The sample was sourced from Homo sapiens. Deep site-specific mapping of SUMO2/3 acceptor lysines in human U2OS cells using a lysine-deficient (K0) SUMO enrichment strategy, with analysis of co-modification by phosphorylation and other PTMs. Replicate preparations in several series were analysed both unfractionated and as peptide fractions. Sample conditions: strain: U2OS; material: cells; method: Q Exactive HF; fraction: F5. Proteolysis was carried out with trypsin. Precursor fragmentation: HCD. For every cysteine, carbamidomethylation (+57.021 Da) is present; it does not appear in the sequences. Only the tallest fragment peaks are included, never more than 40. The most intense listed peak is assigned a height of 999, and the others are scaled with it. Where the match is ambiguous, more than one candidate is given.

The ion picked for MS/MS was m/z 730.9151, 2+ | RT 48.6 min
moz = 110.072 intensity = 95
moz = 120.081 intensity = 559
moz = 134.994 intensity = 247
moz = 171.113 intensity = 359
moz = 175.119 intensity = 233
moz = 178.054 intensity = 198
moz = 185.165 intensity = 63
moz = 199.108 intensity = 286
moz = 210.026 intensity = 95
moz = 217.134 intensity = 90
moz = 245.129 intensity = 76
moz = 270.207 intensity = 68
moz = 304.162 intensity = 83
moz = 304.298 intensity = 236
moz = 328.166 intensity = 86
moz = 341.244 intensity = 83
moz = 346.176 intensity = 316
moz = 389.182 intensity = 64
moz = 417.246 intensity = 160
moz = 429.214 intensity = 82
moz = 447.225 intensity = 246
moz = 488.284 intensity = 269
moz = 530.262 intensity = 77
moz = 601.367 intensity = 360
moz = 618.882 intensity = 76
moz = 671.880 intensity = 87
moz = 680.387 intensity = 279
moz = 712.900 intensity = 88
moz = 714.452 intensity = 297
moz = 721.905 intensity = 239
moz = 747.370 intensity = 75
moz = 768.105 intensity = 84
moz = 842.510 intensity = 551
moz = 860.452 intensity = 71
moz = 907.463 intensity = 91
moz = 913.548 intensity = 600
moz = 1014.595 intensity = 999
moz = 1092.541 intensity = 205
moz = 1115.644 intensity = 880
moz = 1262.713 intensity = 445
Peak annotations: 175.12 y1 +R, 304.16 y2 +E, 417.25 y3 +L, 488.28 y4 +A, 601.37 y5 +L, 714.45 y6 +L, 842.51 y7 +Q, 913.55 y8 +A, 1014.60 y9 +T, 1115.64 y10 +T, 1262.71 y11 +F, 680.39 y12++ +P, 199.11 b2 +TP, 346.18 b3 +F, 447.23 b4 +T, 747.37 b7 +TAQ, 860.45 b8 +L, 328.17 b3-H2O, 429.21 b4-H2O, 530.26 b5-H2O, 171.11 a2, 721.91 precursor-H2O++, 217.13 int PF-CO, 245.13 int PF, 120.08 immonium F
First choice: TPFTTAQLLALER
Certainty: 99%
Intensity explained: 81% | Backbone bonds with an ion: 12 of 12 | Protein match: Homeobox protein MSX-1 (MSX1, P28360) | Protein positions: 177-189 | Protein's organism: Homo sapiens | Precursor neutral mass: 1459.816 Da | Residues whose order the peaks leave open: none